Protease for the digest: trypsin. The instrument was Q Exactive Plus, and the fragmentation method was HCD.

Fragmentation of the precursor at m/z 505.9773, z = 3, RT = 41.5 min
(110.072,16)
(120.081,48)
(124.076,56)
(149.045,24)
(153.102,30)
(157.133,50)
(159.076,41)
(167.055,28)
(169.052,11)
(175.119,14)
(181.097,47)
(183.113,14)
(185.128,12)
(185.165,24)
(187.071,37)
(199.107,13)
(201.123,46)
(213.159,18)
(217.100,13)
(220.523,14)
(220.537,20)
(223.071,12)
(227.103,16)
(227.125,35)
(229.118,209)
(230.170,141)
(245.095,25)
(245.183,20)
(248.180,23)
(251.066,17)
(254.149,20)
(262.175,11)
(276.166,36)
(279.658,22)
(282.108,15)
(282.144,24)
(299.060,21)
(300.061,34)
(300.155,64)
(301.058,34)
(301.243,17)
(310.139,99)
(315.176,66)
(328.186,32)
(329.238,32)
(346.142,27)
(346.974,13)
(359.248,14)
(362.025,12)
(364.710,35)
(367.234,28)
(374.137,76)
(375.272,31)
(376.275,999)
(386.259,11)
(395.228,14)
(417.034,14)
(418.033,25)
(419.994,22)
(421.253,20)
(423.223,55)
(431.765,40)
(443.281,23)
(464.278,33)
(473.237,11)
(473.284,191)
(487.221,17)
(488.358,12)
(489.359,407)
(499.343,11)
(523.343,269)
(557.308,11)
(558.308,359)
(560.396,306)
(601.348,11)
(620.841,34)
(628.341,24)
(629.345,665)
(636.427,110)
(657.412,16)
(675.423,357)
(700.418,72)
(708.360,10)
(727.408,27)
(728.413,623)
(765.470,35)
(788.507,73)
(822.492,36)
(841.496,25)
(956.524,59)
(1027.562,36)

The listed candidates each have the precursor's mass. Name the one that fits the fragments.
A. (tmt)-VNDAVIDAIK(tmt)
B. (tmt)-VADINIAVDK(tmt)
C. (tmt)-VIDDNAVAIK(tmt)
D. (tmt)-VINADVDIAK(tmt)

A, that is, (tmt)-VNDAVIDAIK(tmt).

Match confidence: 99%
Annotated peaks: {"157.133": "int. AI-CO", "159.076": "int. DA-CO", "185.128": "int. AI", "185.165": "int. VI-CO", "187.071": "int. DA", "201.123": "int. ID-CO", "213.159": "int. VI", "229.118": "int. ID", "230.170": "intact tag", "245.183": "y2(2+)", "300.155": "int. IDA", "301.243": "a1", "328.186": "int. VID", "329.238": "b1", "359.248": "y1-NH3", "376.275": "y1", "443.281": "b2", "489.359": "y2", "558.308": "b3", "560.396": "y3", "601.348": "a4", "629.345": "b4", "657.412": "y4-H2O", "675.423": "y4", "700.418": "a5", "728.413": "b5", "788.507": "y5", "841.496": "b6", "956.524": "b7", "1027.562": "b8"}